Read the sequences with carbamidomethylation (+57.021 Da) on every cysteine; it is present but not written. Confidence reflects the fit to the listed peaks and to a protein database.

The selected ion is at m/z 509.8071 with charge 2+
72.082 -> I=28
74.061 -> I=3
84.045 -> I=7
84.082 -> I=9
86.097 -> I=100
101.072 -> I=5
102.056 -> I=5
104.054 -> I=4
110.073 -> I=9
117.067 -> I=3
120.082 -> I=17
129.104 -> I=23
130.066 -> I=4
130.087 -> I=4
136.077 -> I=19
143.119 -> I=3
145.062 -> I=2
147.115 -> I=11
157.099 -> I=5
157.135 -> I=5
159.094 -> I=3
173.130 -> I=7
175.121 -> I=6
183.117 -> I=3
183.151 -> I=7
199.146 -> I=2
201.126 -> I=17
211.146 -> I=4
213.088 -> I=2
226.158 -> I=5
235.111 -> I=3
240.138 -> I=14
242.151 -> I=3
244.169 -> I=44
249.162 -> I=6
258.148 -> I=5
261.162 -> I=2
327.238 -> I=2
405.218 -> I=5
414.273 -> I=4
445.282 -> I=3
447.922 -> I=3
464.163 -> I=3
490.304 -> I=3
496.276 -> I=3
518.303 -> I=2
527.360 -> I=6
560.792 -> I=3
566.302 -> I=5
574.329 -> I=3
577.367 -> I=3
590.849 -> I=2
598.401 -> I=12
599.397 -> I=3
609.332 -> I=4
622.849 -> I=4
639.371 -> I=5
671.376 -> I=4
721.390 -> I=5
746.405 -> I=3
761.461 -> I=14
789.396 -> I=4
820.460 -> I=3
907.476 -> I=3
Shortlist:
* GSLYALGIPK | 0.99
PTMs: none
Molecular formula: C48H79N11O13
Error: +13.5 ppm
Explained intensity: 63%
Cleavages seen: 7 of 9
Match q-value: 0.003
Organism: Homo sapiens
Measured neutral mass: 1017.600 Da
Peptide ends: one end was not made by the enzyme
Order taken from the database: G1-S2, G7-I8
Ions assigned: y1 = 147.115, y2 = 244.169, y4 = 414.273, y5 = 527.360, y6 = 598.401, y7 = 761.461, b2 = 145.062, b3 = 258.148, y1-H2O = 129.104, y1-NH3 = 130.087, y2-H2O = 226.158, b3-H2O = 240.138, a2 = 117.067, int(SL-CO) = 173.130, int(SL-H2O) = 183.117, int(IP-CO) = 183.151, int(SL) = 201.126, int(IP) = 211.146, int(YA) = 235.111, int(ALG) = 242.151, int(YALG) = 405.218, immonium K-NH3 = 84.082, immonium L/I = 86.097, immonium Y = 136.077

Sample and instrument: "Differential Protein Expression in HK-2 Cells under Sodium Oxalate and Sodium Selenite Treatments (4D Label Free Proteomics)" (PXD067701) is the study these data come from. Sample species: Homo sapiens. Conditions of this sample: strain: HK-2; material: cells. The digestion used trypsin. Fragment spectra were generated by HCD and measured on Q Exactive.